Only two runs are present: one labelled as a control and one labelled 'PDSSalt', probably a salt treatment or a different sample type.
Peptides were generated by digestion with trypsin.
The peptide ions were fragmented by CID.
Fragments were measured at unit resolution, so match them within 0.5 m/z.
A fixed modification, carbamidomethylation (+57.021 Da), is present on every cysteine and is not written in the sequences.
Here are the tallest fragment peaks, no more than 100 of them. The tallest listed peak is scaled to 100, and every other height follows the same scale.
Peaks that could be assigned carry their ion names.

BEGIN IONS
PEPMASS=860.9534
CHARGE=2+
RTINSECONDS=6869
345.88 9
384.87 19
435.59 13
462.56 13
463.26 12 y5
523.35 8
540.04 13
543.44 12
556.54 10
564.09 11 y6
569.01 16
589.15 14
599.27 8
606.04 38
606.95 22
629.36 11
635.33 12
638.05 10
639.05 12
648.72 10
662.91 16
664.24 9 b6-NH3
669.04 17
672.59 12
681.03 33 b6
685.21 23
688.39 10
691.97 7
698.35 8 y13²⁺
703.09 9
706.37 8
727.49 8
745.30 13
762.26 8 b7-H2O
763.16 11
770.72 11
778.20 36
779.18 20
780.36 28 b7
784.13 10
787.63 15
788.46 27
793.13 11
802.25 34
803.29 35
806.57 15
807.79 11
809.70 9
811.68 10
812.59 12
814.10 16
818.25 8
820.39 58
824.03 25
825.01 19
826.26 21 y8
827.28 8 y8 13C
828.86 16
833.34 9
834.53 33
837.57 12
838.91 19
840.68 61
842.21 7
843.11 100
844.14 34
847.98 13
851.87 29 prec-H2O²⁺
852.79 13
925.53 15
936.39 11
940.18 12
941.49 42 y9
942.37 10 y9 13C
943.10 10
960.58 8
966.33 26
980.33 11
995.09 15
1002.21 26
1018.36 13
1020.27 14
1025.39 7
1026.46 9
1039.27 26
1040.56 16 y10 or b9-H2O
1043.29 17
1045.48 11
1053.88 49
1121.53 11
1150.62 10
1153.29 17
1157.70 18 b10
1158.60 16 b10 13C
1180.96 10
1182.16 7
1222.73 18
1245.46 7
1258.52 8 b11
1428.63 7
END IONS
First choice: (-17.03)-QTLLELVDYVTSATGK - 90%
PTMs: cyclisation to pyroglutamate on the N-terminus
Explained intensity: 16%
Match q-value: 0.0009